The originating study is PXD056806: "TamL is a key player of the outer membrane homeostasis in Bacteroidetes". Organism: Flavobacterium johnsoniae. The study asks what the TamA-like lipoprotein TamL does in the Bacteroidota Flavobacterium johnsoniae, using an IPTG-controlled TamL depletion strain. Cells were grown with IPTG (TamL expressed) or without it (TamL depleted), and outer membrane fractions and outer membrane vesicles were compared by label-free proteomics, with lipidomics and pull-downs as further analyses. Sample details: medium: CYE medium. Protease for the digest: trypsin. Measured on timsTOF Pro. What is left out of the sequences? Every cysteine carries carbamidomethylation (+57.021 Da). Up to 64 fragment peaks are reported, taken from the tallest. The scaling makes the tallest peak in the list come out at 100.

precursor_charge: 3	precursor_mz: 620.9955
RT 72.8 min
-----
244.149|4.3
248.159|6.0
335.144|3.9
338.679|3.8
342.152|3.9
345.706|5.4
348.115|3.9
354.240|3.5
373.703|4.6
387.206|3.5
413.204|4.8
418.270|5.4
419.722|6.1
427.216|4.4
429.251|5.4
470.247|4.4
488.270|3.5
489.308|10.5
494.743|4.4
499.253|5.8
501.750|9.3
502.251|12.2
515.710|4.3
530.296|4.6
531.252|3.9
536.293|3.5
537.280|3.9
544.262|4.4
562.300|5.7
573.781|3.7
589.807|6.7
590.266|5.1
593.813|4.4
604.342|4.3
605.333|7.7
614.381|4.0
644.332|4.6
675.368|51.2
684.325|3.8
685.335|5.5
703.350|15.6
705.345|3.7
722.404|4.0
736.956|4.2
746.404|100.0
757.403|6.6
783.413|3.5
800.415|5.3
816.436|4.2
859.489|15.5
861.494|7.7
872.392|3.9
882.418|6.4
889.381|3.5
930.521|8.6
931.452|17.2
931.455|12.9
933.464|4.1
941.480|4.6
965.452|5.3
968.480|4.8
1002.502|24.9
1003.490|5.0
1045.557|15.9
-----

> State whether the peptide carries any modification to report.
No, nothing to report.

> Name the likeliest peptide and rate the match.
  MNKSELIDAIAADAGITK (0.99)

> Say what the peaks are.
248.159 -> y2; 373.703 -> y8²⁺; 418.270 -> y4; 489.308 -> y5; 501.750 -> b9²⁺; 590.266 -> b5; 593.813 -> b11²⁺; 675.368 -> y7; 685.335 -> b6-H2O; 703.350 -> b6; 746.404 -> y8; 816.436 -> b7; 859.489 -> y9; 930.521 -> y10; 931.455 -> b8; 1002.502 -> b9; 1045.557 -> y11

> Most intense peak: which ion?
What appears at m/z 746.404 is y8, namely the last 8 residues (AADAGITK), charge 1+.

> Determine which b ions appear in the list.
b5, b6, b7, b8, b9 and b11.

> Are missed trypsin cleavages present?
1 in total, after K3.